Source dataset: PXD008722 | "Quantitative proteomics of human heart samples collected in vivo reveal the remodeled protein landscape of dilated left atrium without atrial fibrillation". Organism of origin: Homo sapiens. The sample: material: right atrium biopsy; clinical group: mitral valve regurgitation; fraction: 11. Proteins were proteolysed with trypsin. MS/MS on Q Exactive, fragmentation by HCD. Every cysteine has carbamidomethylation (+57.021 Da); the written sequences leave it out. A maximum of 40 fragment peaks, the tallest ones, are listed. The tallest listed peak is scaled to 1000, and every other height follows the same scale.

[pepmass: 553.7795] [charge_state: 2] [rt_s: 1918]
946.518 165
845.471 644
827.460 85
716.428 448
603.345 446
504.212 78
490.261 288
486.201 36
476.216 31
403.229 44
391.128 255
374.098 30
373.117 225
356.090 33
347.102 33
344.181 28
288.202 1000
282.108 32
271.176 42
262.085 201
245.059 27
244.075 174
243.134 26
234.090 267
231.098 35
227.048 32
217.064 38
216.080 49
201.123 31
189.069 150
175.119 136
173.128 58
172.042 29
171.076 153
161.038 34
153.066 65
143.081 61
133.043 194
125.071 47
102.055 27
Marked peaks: 175.119 -> y(1); 288.202 -> y(2); 403.229 -> y(3); 490.261 -> y(4); 603.345 -> y(5); 716.428 -> y(6); 845.471 -> y(7); 946.518 -> y(8); 262.085 -> b(2); 391.128 -> b(3); 504.212 -> b(4); 271.176 -> y(2)-17; 827.460 -> y(7)-18; 244.075 -> b(2)-18; 373.117 -> b(3)-18; 486.201 -> b(4)-18; 133.043 -> a(1); 234.090 -> a(2); 476.216 -> a(4); 173.128 -> internal-IS-28; 201.123 -> internal-IS; 231.098 -> internal-TE; 243.134 -> internal-EL; 344.181 -> internal-TEL; 102.055 -> imm(E)
Best match: CTELISDIR, confident
Modifications: only the fixed ones
Chemical formula: C45H79N13O17S
Calculated monoisotopic mass: 1105.5438 Da
Precursor mass error: +0.6 ppm
Bonds covered: 8 of 8
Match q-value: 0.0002
Protein's organism: Homo sapiens
Observed mass: 1105.544 Da